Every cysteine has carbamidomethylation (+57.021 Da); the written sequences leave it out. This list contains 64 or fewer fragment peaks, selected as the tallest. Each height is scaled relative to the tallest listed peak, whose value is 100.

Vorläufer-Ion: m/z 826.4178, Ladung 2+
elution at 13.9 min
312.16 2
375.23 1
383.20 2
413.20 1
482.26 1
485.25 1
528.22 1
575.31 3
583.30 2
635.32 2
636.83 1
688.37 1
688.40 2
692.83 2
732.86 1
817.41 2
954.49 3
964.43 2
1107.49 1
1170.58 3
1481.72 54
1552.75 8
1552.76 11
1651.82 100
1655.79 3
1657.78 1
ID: VAPDVTDEHIAELSR (confident)
Mods: none; Monoisotopic mass: 1650.8213 Da; Precursor mass error: -0.2 ppm; Share of listed intensity explained: 92%; Bond coverage: 10 of 14; From protein: Dihydroorotate dehydrogenase (quinone) (pyrD, B2UNA2); Location: 222-236
Ions assigned:
- 312.16: internal PDV
- 375.23: y(3)
- 383.20: b(4)
- 482.26: b(5)
- 528.22: internal PDVTD
- 575.31: y(5)
- 583.30: b(6)
- 635.32: y(11)++
- 688.40: y(6)
- 692.83: y(12)++
- 732.86: y(13)-NH3++
- 817.41: parent-H2O++
- 954.49: y(8)
- 964.43: b(9)
- 1170.58: y(10)
- 1481.72: y(13)
- 1552.76: y(14)
- 1651.82: parent

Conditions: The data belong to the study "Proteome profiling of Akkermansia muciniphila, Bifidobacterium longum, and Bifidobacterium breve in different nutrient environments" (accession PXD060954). Source organism: Akkermansia muciniphila ATCC BAA-835. Enzyme used for proteolysis: trypsin. Acquisition instrument: timsTOF Pro.